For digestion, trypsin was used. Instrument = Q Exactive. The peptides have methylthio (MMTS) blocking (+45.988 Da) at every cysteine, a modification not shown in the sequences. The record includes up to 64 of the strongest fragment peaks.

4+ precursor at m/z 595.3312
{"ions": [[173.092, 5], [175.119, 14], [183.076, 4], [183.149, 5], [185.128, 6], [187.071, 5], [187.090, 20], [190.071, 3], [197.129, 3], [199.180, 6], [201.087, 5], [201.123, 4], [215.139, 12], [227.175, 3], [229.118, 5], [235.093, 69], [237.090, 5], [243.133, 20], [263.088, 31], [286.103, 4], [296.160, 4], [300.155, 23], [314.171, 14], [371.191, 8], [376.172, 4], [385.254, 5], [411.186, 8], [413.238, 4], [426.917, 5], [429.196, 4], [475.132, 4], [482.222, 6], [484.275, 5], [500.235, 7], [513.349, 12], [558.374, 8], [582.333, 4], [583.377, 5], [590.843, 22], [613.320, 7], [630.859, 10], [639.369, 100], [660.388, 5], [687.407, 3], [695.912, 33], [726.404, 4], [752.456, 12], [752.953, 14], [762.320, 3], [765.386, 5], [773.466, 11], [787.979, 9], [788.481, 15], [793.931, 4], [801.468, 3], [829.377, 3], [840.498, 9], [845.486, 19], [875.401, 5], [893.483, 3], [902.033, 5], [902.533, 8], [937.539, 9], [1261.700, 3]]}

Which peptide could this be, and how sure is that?
CLIEALDAILPPSRPTEKPLR, probability 0.99

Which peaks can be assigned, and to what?
EA-CO internal	173.092
y1	175.119
EA-H2O internal	183.076
AL internal	185.128
DA internal	187.071
LI-CO internal	199.180
EA internal	201.087
LD-CO internal	201.123
IE-CO internal	215.139
LI internal	227.175
LD internal	229.118
a2	235.093
IE internal	243.133
b2	263.088
IEA-H2O internal	296.160
ALD internal	300.155
IEA internal	314.171
ALDA internal	371.191
b3	376.172
y3	385.254
LDAI internal	413.238
EALD internal	429.196
y4	513.349
y10-NH3^2+	582.333
y10^2+	590.843
y11-NH3^2+	630.859
y11^2+	639.369
y12-NH3^2+	687.407
y12^2+	695.912
y6-NH3	726.404
y13^2+	752.456
y13^2+ isotope	752.953
y14^2+	787.979
y14^2+ isotope	788.481
y7	840.498
y15^2+	845.486
b8	875.401
y16^2+	902.033
y16^2+ isotope	902.533
y17^2+	937.539

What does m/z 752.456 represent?
It is y13^2+ at m/z 752.456: the last 13 residues (ILPPSRPTEKPLR), charge 2+.